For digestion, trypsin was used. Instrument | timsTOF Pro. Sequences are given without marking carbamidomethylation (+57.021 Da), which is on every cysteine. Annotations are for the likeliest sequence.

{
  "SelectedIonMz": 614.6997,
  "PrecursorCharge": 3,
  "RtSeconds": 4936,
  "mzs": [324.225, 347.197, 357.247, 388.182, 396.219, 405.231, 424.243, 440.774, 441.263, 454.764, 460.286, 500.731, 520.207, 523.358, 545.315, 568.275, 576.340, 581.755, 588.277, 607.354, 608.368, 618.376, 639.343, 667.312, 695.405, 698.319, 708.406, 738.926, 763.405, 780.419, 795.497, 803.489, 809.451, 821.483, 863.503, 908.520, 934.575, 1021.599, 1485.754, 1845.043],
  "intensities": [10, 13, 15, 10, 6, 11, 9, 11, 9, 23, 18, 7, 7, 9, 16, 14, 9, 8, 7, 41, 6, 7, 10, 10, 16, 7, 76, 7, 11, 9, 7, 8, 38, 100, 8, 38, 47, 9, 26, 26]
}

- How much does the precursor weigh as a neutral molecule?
  Taking the proton mass 1.00728 off the m/z and then multiplying by 3 gives 1841.077 Da.

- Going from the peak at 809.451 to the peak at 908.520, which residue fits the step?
  Gap 99.069: valine (V), residue mass 99.068.

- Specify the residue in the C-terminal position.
  It is arginine (R).

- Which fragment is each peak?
  - 347.197: y3
- 460.286: y4
- 607.354: y5
- 708.406: y6
- 821.483: y7
- 934.575: y8
- 695.405: b6
- 809.451: b7
- 405.231: b7++
- 908.520: b8
- 454.764: b8++
- 1021.599: b9
- 618.376: b11++
- 803.489: y7-H2O
- 396.219: b7-H2O++
- 568.275: int PELNN

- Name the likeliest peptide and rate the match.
  - KIPELNNVIITFLTAR - 99%

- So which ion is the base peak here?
  m/z 821.483 corresponds to y7, i.e. the last 7 residues (ITFLTAR), charge 1+.